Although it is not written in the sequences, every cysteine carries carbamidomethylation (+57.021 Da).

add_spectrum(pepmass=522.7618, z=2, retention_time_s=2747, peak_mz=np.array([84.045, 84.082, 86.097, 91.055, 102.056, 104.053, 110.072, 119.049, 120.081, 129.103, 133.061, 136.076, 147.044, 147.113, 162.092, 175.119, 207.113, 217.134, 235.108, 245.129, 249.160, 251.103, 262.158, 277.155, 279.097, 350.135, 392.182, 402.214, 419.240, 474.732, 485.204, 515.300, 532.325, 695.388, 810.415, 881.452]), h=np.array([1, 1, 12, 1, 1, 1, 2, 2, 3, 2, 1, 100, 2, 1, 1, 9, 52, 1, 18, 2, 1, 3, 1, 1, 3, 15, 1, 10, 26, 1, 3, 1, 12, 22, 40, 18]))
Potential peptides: {"YADYLPFR": "99%"}
Elemental formula: C51H69N11O13 | Mass error: +1.4 ppm | Matched intensity: 94% | Backbone bonds with an ion: 6 of 7 | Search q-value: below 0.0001
Assigned peaks: 136.08 -> imm. Y; 207.11 -> a2; 810.42 -> y6; 419.24 -> y3; 695.39 -> y5; 235.11 -> b2; 881.45 -> y7; 350.14 -> b3; 532.33 -> y4; 86.10 -> imm. L/I; 402.21 -> y3-NH3; 175.12 -> y1; 251.10 -> internal DY-CO; 120.08 -> imm. F; 279.10 -> internal DY; 245.13 -> internal PF; 249.16 -> internal YL-CO; 392.18 -> internal DYL; 277.16 -> internal YL; 515.30 -> y4-NH3; 217.13 -> internal PF-CO

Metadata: The specimen is from Photorhabdus laumondii. The enzyme used for digestion was trypsin. The measurements were made on Q Exactive.